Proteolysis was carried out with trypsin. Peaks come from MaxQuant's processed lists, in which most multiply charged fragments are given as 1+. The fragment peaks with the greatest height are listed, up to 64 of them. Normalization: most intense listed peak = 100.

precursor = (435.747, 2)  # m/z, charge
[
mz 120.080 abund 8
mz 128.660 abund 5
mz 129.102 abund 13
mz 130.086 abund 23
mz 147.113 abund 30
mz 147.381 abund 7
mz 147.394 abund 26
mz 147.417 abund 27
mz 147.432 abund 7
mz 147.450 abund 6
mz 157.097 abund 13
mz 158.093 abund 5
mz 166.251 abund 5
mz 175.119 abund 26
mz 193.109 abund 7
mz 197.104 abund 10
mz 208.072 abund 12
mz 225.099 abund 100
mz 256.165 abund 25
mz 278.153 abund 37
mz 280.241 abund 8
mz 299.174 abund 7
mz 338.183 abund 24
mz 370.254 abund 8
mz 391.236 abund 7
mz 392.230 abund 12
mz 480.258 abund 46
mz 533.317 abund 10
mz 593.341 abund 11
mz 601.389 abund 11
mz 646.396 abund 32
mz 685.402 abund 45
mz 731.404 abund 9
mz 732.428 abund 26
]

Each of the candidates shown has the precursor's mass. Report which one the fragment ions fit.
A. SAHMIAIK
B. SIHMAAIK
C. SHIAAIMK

SHIAAIMK, listed as C.

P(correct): 0.99
Marked peaks:
- y(1)-H2O+, 129.102
- y(1)-NH3+, 130.086
- y(1)+, 147.113
- a(2)+, 197.104
- b(2)+, 225.099
- internal IAA, 256.165
- y(2)+, 278.153
- b(3)+, 338.183
- y(3)+, 391.236
- y(7)++, 392.230
- b(5)+, 480.258
- y(5)+, 533.317
- b(6)+, 593.341
- y(6)+, 646.396